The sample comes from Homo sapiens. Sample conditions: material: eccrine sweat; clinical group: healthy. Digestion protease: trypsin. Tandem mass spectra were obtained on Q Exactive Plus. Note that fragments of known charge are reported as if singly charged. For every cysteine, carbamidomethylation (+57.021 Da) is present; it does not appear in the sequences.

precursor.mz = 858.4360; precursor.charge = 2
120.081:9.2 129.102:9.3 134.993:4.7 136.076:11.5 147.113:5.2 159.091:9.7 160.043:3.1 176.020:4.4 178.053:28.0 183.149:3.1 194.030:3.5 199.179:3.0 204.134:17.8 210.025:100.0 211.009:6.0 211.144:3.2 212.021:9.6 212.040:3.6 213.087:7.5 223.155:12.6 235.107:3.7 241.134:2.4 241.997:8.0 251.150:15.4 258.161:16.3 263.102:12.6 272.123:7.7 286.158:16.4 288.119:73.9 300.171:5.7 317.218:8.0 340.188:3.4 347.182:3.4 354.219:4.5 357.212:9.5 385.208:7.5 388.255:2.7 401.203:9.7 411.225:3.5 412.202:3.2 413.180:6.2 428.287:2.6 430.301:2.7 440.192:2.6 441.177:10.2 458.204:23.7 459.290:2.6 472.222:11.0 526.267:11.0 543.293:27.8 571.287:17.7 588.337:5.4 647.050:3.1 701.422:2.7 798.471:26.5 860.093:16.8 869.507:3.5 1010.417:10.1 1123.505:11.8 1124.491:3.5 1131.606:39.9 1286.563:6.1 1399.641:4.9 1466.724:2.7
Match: HLNQGTDEDIYLLGK
Estimated confidence: 99%
Error: +2.8 ppm | Share of listed intensity explained: 16% | Protein's organism: Homo sapiens | Observed mass: 1714.857 Da
Assigned peaks: y1-H2O 129.10 | imm(Y) 136.08 | y1 147.11 | y2 204.13 | a2 223.16 | b2 251.15 | y3 317.22 | b3-H2O 347.18 | y4 430.30 | b9 1010.42 | b10 1123.51 | b11 1286.56 | b12 1399.64